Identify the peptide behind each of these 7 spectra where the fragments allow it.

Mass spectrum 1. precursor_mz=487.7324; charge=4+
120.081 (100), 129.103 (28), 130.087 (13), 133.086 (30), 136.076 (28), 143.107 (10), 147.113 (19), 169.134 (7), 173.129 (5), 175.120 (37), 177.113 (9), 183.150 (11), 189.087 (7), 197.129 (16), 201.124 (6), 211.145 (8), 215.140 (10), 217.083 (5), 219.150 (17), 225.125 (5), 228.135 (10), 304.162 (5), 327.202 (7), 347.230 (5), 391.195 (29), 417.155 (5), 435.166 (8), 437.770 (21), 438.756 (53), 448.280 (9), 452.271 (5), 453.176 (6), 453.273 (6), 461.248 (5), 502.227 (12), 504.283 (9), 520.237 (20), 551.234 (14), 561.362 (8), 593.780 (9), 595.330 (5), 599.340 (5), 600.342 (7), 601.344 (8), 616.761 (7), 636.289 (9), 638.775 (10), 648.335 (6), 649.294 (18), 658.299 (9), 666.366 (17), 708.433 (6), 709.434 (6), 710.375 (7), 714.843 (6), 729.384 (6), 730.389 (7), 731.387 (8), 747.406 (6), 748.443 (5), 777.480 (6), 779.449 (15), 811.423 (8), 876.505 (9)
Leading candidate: FVKEPAFEDITLESER plus a calcium ion in place of two protons (+37.947 Da), site not determined
P(correct): 90%
Source protein: Pre-mRNA-processing factor 40 homolog A (PRPF40A, O75400)
Position in protein: 774-789
Species: Homo sapiens
Peaks accounted for: 120.081 -> imm. F, 175.120 -> y1, 219.150 -> a2, 304.162 -> y2, 391.195 -> y3, 502.227 -> y4-H2O, 504.283 -> b4, 520.237 -> y4, 551.234 -> b9^2, 638.775 -> y10^2, 649.294 -> b11-H2O^2, 658.299 -> b11^2, 714.843 -> b12^2

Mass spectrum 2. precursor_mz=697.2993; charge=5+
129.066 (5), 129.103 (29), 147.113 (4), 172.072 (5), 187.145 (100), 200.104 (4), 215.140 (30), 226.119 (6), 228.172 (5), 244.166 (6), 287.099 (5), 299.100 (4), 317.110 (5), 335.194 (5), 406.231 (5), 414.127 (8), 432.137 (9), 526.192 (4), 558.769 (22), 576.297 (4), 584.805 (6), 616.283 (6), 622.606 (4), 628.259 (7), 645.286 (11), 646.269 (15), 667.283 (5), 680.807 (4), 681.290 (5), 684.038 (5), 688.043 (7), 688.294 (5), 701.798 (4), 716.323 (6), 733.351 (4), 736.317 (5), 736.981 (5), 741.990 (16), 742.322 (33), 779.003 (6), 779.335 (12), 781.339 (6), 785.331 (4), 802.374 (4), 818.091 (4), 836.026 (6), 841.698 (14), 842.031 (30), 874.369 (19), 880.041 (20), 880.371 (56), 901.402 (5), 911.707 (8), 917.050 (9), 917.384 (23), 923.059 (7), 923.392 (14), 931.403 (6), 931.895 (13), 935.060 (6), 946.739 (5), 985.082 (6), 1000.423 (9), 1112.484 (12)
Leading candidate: TLN[Deamidated]GGSDAQDGNQPQHNGESNEDSKDNHEASTK
P(correct): 35%
Next best: TLNGGSDAQDGNQPQHN[Deamidated]GESNEDSKDNHEASTK [30%]; TLNGGSDAQDGN[Deamidated]QPQHNGESNEDSKDNHEASTK [20%]
Same sequence; the site is what is uncertain.
Source protein: PC4 and SFRS1-interacting protein (PSIP1, O75475)
Position in protein: 477-509
Species: Homo sapiens
Peaks accounted for (best match): 129.103 -> y1-H2O, 147.113 -> y1, 172.072 -> int GN, 187.145 -> a2, 200.104 -> int AQ, 215.140 -> b2, 226.119 -> int QP, 287.099 -> int DGN, 317.110 -> int N[Deamidated]GGS, 335.194 -> y3, 406.231 -> y4, 558.769 -> y10^2, 616.283 -> y11^2, 628.259 -> b7-H2O, 646.269 -> b7, 680.807 -> y12^2, 741.990 -> y20^3, 742.322 -> y20^3 isotope, 781.339 -> y14^2, 841.698 -> y23^3, 842.031 -> y23^3 isotope, 874.369 -> y16^2, 880.041 -> y24^3, 880.371 -> y24^3 isotope, 901.402 -> y8, 931.403 -> y17^2, 1112.484 -> y20^2

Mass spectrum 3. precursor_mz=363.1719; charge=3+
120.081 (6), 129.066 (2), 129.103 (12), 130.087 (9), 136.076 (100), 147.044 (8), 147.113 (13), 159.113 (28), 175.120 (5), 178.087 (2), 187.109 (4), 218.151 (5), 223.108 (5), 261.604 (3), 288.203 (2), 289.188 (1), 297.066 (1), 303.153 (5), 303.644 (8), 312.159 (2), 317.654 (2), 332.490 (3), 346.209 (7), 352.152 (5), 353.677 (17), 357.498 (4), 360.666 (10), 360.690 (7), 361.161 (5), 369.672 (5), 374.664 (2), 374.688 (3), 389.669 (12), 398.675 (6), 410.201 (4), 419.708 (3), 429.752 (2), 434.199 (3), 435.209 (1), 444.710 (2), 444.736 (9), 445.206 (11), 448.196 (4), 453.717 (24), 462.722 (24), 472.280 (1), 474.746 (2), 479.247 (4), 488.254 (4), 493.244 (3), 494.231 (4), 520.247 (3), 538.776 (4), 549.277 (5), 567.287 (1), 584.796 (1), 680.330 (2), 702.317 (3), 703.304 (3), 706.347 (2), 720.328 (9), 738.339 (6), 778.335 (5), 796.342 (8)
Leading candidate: YSVDIPLDK with a calcium ion in place of two protons (+37.947 Da); the site is not settled
P(correct): 90%
Source protein: Large ribosomal subunit protein eL27 (RPL27, P61353)
Position in protein: 85-93
Species: Homo sapiens
Peaks accounted for: 129.103 -> y1-H2O, 130.087 -> y1-NH3, 136.076 -> imm. Y, 147.113 -> y1, 159.113 -> int SV-CO, 187.109 -> int SV, 223.108 -> a2, 303.153 -> y5-H2O^2, 303.644 -> y5-NH3^2, 312.159 -> y5^2, 357.498 -> parent-NH3^3, 360.666 -> y6-H2O^2, 361.161 -> y6-NH3^2, 369.672 -> y6^2, 410.201 -> y7-H2O^2, 453.717 -> y8-H2O^2, 462.722 -> y8^2, 720.328 -> y6-H2O, 738.339 -> y6

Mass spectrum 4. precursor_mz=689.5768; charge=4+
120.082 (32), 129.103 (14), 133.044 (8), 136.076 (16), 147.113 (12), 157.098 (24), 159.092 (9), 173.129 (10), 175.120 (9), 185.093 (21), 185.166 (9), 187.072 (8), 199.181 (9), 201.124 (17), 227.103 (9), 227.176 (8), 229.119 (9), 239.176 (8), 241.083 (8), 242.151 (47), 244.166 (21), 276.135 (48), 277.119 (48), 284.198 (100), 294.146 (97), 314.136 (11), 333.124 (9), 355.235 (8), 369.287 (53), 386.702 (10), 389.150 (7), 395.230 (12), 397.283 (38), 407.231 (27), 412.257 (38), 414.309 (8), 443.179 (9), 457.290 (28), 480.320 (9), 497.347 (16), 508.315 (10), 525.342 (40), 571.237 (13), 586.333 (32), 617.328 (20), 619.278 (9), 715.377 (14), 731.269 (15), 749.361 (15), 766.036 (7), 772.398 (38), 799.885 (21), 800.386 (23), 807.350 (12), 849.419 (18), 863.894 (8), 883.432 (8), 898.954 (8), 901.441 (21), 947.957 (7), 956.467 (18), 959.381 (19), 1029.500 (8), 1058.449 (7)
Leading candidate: SPEEQC[Carbamidomethyl]LDVVTHW[Dioxidation]IQEGEEGRPK
P(correct): 85%
Calculated monoisotopic mass: 2754.2555 Da
Precursor error: +8.2 ppm
Source protein: Urokinase plasminogen activator surface receptor (PLAUR, Q03405)
Position in protein: 139-161
Species: Homo sapiens
Peaks accounted for: 129.103 -> y1-H2O, 133.044 -> imm. C(cam), 147.113 -> y1, 157.098 -> a2, 159.092 -> imm. W, 185.093 -> b2, 244.166 -> y2, 314.136 -> b3, 386.702 -> y7^2, 389.150 -> int C[Carbamidomethyl]LD, 443.179 -> b4, 457.290 -> y4, 571.237 -> b5, 586.333 -> y5, 715.377 -> y6, 731.269 -> b6, 749.361 -> y12^2, 772.398 -> y7, 799.885 -> y13^2, 800.386 -> y13^2 isotope, 807.350 -> b13^2, 849.419 -> y14^2, 863.894 -> b14^2, 883.432 -> y8-H2O, 898.954 -> y15^2, 901.441 -> y8, 947.957 -> y16-NH3^2, 956.467 -> y16^2, 959.381 -> b8, 1029.500 -> y9, 1058.449 -> b9

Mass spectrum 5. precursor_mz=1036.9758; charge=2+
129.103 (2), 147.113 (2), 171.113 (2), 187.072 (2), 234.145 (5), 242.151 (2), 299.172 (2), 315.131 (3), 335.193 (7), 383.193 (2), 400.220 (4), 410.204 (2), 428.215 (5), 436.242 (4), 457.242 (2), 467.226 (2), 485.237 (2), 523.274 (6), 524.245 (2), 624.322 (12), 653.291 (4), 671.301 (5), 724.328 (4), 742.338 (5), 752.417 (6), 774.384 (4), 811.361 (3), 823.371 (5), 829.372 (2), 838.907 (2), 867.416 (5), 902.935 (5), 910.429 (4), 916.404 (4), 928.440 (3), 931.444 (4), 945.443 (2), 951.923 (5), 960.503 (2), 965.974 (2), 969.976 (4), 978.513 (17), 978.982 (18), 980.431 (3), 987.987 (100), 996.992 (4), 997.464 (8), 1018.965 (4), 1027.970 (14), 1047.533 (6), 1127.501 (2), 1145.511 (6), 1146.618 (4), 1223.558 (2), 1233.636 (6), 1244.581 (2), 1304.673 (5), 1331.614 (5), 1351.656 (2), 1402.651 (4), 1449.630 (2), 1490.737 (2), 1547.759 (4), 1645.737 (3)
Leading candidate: LGAGEGGEASVS[Phospho]PEKTSTTSK
P(correct): 99%
Calculated monoisotopic mass: 2071.9311 Da
Precursor error: +2.9 ppm
Source protein: Treacle protein (TCOF1, Q13428)
Position in protein: 1367-1387
Species: Homo sapiens
Peaks accounted for: 129.103 -> y1-H2O, 147.113 -> y1, 171.113 -> b2, 187.072 -> int GE, 234.145 -> y2, 242.151 -> b3, 299.172 -> b4, 315.131 -> int GAGE, 335.193 -> y3, 400.220 -> a5, 410.204 -> b5-H2O, 428.215 -> b5, 436.242 -> y4, 457.242 -> a6, 467.226 -> b6-H2O, 485.237 -> b6, 523.274 -> y5, 524.245 -> b7-H2O, 624.322 -> y6, 653.291 -> b8-H2O, 671.301 -> b8, 724.328 -> b9-H2O, 742.338 -> b9, 752.417 -> y7, 774.384 -> y16-H3PO4^2, 811.361 -> b10-H2O, 823.371 -> y16^2, 829.372 -> b10, 838.907 -> y17-H3PO4^2, 867.416 -> y18-H3PO4^2, 902.935 -> y19-H3PO4^2, 910.429 -> b11-H2O, 916.404 -> y18^2, 928.440 -> b11, 931.444 -> y20-H3PO4^2, 951.923 -> y19^2, 960.503 -> y9-H2O, 978.513 -> y9, 980.431 -> y20^2, 987.987 -> parent-H3PO4^2, 997.464 -> b12-H3PO4, 1027.970 -> parent-H2O^2, 1047.533 -> y10-H3PO4, 1127.501 -> y10-H2O, 1145.511 -> y10, 1223.558 -> b14-H3PO4, 1233.636 -> y12-H3PO4, 1244.581 -> y11, 1304.673 -> y13-H3PO4, 1331.614 -> y12, 1351.656 -> b15-H3PO4, 1402.651 -> y13, 1449.630 -> b15, 1490.737 -> y15-H3PO4, 1547.759 -> y16-H3PO4, 1645.737 -> y16

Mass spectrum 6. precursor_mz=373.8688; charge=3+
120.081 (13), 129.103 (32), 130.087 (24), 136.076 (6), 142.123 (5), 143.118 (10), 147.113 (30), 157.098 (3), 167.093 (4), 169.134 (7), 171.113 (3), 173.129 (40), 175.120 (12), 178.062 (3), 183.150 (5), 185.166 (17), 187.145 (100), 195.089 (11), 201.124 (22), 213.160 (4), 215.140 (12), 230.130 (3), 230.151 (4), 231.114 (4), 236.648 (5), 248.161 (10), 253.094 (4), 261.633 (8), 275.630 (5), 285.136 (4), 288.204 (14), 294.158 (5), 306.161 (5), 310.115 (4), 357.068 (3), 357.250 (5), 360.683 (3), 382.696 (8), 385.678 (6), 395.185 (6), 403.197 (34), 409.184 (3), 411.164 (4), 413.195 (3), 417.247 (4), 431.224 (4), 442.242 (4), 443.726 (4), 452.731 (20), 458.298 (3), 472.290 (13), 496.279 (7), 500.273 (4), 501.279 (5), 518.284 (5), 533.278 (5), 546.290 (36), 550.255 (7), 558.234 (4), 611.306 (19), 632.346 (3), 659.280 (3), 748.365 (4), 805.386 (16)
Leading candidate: no reliable match

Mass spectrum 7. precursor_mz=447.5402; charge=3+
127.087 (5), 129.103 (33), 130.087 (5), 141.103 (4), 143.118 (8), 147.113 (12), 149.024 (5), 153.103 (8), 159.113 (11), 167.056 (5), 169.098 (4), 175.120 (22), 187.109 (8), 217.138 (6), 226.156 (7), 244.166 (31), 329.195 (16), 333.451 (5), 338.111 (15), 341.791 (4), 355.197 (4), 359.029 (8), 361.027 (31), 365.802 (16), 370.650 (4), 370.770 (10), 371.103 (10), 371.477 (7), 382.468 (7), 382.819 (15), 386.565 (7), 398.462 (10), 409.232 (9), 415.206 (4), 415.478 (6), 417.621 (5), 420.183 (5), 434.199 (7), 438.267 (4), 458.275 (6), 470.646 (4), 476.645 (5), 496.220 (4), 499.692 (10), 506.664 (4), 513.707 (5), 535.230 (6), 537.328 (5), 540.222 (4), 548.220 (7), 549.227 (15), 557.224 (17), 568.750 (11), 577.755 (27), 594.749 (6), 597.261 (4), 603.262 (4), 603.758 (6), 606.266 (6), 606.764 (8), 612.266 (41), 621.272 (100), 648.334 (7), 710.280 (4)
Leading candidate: VSSAEGAAKEEPK + a calcium ion in place of two protons (+37.947 Da) (site open)
P(correct): 40%
Peaks accounted for: 129.103 -> y1-H2O, 130.087 -> y1-NH3, 147.113 -> y1, 159.113 -> a2, 169.098 -> b2-H2O, 187.109 -> b2, 226.156 -> y2-H2O, 244.166 -> y2, 355.197 -> y3-H2O, 434.199 -> y8^2, 540.222 -> b11-H2O^2, 549.227 -> b11^2, 568.750 -> y11-H2O^2, 577.755 -> y11^2, 612.266 -> y12-H2O^2, 621.272 -> y12^2

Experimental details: Taxon: Homo sapiens. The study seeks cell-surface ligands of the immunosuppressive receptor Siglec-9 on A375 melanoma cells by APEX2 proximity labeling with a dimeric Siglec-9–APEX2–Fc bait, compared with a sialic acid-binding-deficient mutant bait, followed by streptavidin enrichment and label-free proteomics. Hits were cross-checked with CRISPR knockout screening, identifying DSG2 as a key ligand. Experimental condition: strain: A375 melanoma cell line; material: cells; extract: streptavidin enrichment of biotinylated proteins. The peptides come from proteins digested with trypsin. Acquisition: HCD on Q Exactive.